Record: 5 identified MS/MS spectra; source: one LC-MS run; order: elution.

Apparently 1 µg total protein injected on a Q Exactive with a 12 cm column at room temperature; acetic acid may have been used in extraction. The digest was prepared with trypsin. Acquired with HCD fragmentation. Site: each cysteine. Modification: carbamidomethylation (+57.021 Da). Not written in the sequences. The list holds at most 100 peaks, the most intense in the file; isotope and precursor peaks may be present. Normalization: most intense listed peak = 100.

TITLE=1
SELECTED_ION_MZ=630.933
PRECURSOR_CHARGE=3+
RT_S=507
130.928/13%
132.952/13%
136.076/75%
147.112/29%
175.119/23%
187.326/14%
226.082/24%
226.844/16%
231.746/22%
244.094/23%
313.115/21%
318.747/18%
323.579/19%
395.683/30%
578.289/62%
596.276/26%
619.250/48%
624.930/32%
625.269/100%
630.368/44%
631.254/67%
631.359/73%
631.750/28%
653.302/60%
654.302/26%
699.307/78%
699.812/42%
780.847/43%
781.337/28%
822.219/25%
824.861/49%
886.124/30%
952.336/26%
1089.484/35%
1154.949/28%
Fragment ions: y(14)^2 = 699.307, imm(Y) = 136.076, y(6) = 653.302, y(15)^2 = 780.847, y(14)^2 13C = 699.812, y(10) = 1089.484, p-H2O^3 = 624.930, y(7)^2 = 395.683, y(5) = 596.276, y(6) 13C = 654.302, b(2)-H2O = 226.082, y(1) = 175.119, b(2) = 244.094, b(3)-H2O = 313.115
Likeliest peptide: QDSYGGGHQGNHGNSYGR (90%)
Elemental formula: C76H107N29O29
Observed mass: 1889.777 Da
Residues the ladder does not order: Q1-D2, G5-H8, Q9-N11, N14-G17

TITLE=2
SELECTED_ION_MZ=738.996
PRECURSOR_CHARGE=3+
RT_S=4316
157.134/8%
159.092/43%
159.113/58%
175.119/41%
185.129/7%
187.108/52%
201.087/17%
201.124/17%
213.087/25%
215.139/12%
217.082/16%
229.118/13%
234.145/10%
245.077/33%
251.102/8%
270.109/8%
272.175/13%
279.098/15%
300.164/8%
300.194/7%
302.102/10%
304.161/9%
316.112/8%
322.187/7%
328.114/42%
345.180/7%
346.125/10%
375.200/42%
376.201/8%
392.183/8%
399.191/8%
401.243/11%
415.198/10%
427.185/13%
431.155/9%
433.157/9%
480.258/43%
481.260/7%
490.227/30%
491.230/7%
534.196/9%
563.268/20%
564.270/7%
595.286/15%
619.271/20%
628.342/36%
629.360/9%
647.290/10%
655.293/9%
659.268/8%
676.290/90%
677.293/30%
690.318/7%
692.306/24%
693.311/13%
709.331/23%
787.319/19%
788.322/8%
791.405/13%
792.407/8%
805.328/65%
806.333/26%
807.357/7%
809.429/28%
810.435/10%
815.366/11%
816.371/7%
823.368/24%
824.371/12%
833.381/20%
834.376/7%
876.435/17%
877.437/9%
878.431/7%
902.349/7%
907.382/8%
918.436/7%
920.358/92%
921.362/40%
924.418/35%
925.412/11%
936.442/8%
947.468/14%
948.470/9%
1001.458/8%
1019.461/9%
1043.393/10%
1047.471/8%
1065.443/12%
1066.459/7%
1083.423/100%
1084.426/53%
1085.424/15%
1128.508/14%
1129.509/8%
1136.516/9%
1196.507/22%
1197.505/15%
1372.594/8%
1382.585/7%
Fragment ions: y(9) = 1083.423, y(8) = 920.358, y(6) = 676.290, y(7) = 805.328, a(2) = 159.113, y(9) 13C = 1084.426, b(2) = 187.108, imm(W) = 159.092, internal-TED-H2O = 328.114, y(3) = 375.200, y(1) = 175.119, y(8) 13C = 921.362, internal-ED = 245.077, y(4) = 490.227, y(6) 13C = 677.293, y(7) 13C = 806.333, y(10) = 1196.507, y(5) = 619.271, b(8) = 833.381, y(7)-H2O = 787.319, internal-AE = 201.087, internal-ED-CO = 217.082, internal-YD = 279.098, y(9) 13C2 = 1085.424, y(10) 13C = 1197.505, internal-LT = 215.139, b(4) = 401.243, internal-DWL = 415.198, internal-TED = 346.125, internal-EDW = 431.155, y(2) = 304.161, b(9) = 1019.461, internal-STED = 433.157, b(9)-H2O = 1001.458, y(7)-H2O 13C = 788.322, y(6)-NH3 = 659.268, internal-EGE = 316.112, internal-YD-CO = 251.102, y(3) 13C = 376.201, internal-LYD = 392.183, y(8)-H2O = 902.349, b(3) = 300.194, y(4) 13C = 491.230, y(11) = 1382.585
Likeliest peptide: SVLTSTEDWLYDEGEDAER (99%)
Elemental formula: C94H139N23O39
Observed mass: 2213.966 Da
Residues the ladder does not order: S1-V2, S5-D8
Further peaks fit a co-eluting peptide: EELQHALDEAEAALEAEESK, 3+, precursor 738.02. Ions: y(2) = 234.145, y(5) = 563.268, y(6) = 692.306, y(8) = 876.435, b(8) = 936.442, y(9) = 947.468, b(10) = 1136.516

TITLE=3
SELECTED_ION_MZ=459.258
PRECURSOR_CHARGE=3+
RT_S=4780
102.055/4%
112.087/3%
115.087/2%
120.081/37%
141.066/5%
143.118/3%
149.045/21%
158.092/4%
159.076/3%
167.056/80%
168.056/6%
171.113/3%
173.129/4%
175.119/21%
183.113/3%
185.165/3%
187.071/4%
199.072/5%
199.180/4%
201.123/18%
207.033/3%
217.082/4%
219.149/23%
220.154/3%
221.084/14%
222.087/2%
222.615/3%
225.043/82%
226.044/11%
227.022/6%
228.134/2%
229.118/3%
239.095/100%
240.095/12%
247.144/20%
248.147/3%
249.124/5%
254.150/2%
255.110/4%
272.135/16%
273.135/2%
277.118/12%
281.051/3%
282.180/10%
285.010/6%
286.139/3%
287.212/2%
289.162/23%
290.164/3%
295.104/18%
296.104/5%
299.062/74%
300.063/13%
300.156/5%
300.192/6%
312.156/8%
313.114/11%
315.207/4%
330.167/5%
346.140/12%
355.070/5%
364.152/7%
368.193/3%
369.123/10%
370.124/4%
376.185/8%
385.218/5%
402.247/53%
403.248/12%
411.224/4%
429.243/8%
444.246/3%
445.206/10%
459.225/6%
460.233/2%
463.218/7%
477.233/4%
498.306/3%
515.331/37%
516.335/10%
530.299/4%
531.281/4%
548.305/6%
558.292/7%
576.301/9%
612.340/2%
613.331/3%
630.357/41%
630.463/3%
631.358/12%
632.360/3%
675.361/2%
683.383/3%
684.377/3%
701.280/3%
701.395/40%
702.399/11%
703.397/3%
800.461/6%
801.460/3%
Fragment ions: y(3) = 402.247, y(5) = 630.357, y(6) = 701.395, y(4) = 515.331, imm(F) = 120.081, a(2) = 219.149, y(2) = 289.162, y(1) = 175.119, b(2) = 247.144, y(2)-NH3 = 272.135, y(3) 13C = 403.248, y(5) 13C = 631.358, internal-FES-H2O = 346.140, y(6) 13C = 702.399, internal-SLV-H2O = 282.180, b(4)-H2O = 445.206, y(4) 13C = 516.335, b(5) = 576.301, b(3) = 376.185, internal-ESL-H2O = 312.156, internal-FES = 364.152, b(5)-H2O = 558.292, b(4) = 463.218, y(7) = 800.461, internal-SLV = 300.192, a(5) = 548.305, internal-ADL = 300.156, internal-ESL = 330.167, y(3)-NH3 = 385.218, y(1)-NH3 = 158.092, internal-FESL = 477.233, imm(E) = 102.055, imm(R-NH3) = 112.087, a(2) 13C = 220.154, y(6)-H2O = 683.383, y(5) 13C2 = 632.360, b(2) 13C = 248.147, y(5)-NH3 = 613.331, internal-VAD = 286.139, y(2) 13C = 290.164, y(7) 13C = 801.460, y(6) 13C2 = 703.397, y(4)-NH3 = 498.306, y(5)-H2O = 612.340
Likeliest peptide: VFESLVADLLNR (99%)
Elemental formula: C62H102N16O19
Observed mass: 1374.752 Da
Residues the ladder does not order: V1-F2

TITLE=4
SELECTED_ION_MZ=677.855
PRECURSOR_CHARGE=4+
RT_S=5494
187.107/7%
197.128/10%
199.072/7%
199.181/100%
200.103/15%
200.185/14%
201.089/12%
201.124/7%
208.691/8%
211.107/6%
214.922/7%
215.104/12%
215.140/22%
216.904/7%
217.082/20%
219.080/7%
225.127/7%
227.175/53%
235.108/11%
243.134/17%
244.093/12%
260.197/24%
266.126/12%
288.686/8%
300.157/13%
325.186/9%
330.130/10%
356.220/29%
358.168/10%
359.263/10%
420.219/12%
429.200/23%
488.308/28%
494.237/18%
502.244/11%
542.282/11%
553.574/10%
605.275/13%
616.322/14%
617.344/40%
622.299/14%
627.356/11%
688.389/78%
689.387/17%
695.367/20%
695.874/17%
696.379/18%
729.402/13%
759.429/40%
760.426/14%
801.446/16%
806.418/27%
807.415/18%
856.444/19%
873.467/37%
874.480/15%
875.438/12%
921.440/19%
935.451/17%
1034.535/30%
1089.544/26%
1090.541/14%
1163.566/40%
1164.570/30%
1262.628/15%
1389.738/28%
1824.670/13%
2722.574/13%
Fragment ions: a(2) = 199.181, y(6) = 688.389, b(2) = 227.175, y(5) = 617.344, y(7) = 759.429, y(8) = 873.467, b(3) = 356.220, y(4) = 488.308, b(12) = 1389.738, y(10) = 1089.544, y(2) = 260.197, internal-ELDA = 429.200, internal-IE-CO = 215.140, b(12)^2 = 695.367, internal-SE = 217.082, y(8)-NH3 = 856.444, internal-HQLD = 494.237, b(12)^2 13C2 = 696.379, internal-IE = 243.134, b(12)^2 13C = 695.874, y(6) 13C = 689.387, a(2) 13C = 200.185, y(7) 13C = 760.426, y(10) 13C = 1090.541, internal-LDA = 300.157, internal-QH = 266.126, internal-AE = 201.089, internal-DV = 215.104, internal-EN = 244.093, internal-AEE = 330.130, y(3) = 359.263, internal-MS = 219.080, internal-SE-H2O = 199.072, internal-DV-CO = 187.107
Likeliest peptide: LIELDAIQHQLDVMSENAAEEVLK (90%)
Elemental formula: C117H194N30O41S
Observed mass: 2707.391 Da
Residues the ladder does not order: L4-D12, V13-M14, S15-E16, L23-K24

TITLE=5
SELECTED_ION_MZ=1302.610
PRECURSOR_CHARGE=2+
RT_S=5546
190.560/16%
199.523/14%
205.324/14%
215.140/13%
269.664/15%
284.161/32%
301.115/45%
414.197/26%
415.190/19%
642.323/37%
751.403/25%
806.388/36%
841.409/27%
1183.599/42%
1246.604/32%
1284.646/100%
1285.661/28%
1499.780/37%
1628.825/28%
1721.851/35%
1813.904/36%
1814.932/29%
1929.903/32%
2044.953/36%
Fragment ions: y(11) = 1284.646, b(3) = 301.115, y(10) = 1183.599, y(15) = 1813.904, y(7) = 841.409, b(4) = 414.197
Likeliest peptide: NGELFDDWETLTTQLSYSTLDR (90%)
Elemental formula: C114H170N28O42
Observed mass: 2603.205 Da
Residues the ladder does not order: N1-E3, F5-D7, W8-L11, T13-L15, S16-R22